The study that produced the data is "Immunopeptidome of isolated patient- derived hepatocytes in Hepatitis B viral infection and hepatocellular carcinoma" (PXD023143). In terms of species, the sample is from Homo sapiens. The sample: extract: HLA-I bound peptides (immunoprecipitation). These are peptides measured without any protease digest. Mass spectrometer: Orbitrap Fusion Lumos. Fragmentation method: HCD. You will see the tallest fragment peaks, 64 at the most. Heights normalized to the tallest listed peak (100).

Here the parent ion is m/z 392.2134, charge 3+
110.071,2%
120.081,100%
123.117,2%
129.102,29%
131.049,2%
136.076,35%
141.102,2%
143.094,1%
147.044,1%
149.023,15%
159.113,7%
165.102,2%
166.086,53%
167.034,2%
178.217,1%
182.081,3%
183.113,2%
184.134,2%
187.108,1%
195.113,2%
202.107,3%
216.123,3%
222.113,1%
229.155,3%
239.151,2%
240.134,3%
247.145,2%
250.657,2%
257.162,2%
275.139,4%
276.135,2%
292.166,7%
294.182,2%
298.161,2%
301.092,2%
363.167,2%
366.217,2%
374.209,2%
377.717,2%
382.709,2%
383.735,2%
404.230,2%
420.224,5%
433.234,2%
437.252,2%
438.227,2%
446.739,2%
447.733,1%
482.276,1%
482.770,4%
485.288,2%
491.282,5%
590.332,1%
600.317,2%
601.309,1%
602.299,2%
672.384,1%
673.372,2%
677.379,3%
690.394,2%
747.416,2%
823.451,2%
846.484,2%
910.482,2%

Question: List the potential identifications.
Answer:
- YKQKFQSVF (98%)

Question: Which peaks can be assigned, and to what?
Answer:
* 120.081 = imm F
* 136.076 = imm Y
* 159.113 = internal-SV-CO
* 166.086 = y1
* 187.108 = internal-SV
* 247.145 = y2-H2O
* 257.162 = internal-KQ
* 275.139 = b2-NH3
* 276.135 = internal-FQ
* 292.166 = b2
* 363.167 = internal-FQS
* 404.230 = internal-QKF
* 420.224 = b3
* 433.234 = y7-H2O++
* 446.739 = b7-H2O++
* 677.379 = b5-H2O
* 823.451 = b6
* 910.482 = b7

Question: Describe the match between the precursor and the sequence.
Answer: Against the calculated m/z of 392.2134, the error is +0.1 ppm.